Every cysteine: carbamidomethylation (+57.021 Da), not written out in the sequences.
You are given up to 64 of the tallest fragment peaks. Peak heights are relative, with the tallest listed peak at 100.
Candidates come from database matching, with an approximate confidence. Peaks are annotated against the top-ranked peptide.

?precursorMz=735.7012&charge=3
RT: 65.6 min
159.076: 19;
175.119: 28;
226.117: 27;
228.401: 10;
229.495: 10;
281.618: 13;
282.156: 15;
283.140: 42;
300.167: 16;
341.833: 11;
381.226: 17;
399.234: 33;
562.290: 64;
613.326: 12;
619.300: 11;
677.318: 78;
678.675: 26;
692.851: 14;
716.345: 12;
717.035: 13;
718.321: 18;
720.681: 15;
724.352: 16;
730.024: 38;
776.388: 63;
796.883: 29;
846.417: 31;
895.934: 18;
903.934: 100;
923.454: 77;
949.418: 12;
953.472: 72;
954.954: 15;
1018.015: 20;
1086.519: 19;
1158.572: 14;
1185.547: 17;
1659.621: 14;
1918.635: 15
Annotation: 175.12 y1, 562.29 y5, 677.32 y6, 776.39 y7, 923.45 y8, 1086.52 y9, 796.88 y14(2+), 846.42 y15(2+), 903.93 y16(2+), 953.47 y17(2+), 678.68 y18(3+), 300.17 b3, 399.23 b4, 613.33 b6, 282.16 b3-H2O, 283.14 b3-NH3, 381.23 b4-H2O, 730.02 precursor-NH3(3+)
Peptide call: GNKVDVVKGEAYFVDSNSVR, carrying a sodium ion in place of a proton (+21.982 Da) at an undetermined site (highly likely)
Protein match: Dihydrolipoyl dehydrogenase (BATR1942_05075, A0ABM5LVS4)
Position in protein: 109-128
Taxon: Bacillus atrophaeus
Measured neutral mass: 2204.082 Da

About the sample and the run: Taxonomy: Bacillus atrophaeus ATCC 9372. Sample conditions: strain: ATCC 9372; material: spores; extract: SDS-PAGE single band, trypsin digest. The protease here was trypsin. Acquired on Q Exactive HF.